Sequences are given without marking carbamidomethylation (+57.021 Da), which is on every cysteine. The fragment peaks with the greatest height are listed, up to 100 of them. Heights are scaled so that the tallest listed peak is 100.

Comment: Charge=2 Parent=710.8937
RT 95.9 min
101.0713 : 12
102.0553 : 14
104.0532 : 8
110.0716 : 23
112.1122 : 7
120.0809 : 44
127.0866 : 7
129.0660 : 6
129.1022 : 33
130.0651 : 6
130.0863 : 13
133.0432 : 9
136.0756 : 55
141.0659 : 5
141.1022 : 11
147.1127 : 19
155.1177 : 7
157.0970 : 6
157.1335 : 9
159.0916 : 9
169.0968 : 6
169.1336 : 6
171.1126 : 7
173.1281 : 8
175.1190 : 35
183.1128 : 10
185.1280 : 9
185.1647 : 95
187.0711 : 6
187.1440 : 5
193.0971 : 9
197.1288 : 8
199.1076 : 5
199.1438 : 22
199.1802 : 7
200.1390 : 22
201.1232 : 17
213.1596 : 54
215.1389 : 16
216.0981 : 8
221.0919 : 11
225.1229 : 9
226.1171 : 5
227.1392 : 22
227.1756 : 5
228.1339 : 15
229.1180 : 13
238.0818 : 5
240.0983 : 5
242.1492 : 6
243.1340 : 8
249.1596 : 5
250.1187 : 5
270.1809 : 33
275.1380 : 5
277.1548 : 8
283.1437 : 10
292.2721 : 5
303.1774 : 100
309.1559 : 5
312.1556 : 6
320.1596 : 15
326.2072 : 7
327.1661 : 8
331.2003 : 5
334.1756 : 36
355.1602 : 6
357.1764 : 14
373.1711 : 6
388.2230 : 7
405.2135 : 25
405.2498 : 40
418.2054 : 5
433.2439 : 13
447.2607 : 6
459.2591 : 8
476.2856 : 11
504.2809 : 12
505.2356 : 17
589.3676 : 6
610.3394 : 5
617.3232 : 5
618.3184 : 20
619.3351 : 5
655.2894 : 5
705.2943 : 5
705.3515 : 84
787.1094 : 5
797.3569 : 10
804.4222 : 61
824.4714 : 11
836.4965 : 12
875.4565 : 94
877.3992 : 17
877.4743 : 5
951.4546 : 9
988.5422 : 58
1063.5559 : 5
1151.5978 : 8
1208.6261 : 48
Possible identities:
#1 LVGYLAVSLSDQR (confidence 99%)
Mods: none
Calculated monoisotopic mass: 1419.7722 Da
Share of listed intensity explained: 63%
Cleavages seen: 11 of 12
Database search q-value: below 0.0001
Precursor neutral mass: 1419.773 Da
Peak labels: immonium Q 101.0713, VG-CO internal 129.1022, immonium Y 136.0756, VG internal 157.0970, LA-CO internal 157.1335, AV internal 171.1126, SL-CO internal 173.1281, y1 175.1190, SL-H2O internal 183.1128, LA internal 185.1280, a2 185.1647, GY-CO internal 193.0971, SL internal 201.1232, b2 213.1596, GY internal 221.0919, YL-CO internal 249.1596, b3 270.1809, YL internal 277.1548, y2 303.1774, VGY internal 320.1596, GYL internal 334.1756, GYLA internal 405.2135, a4 405.2498, y3 418.2054, b4 433.2439, YLAV internal 447.2607, y4 505.2356, y5 618.3184, y6 705.3515, y7 804.4222, y8 875.4565, y9 988.5422, y10 1151.5978, y11 1208.6261

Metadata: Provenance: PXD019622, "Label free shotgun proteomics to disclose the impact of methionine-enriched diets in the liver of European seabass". In terms of species, the sample is from Dicentrarchus labrax. Proteins were digested with trypsin. MS used: Q Exactive.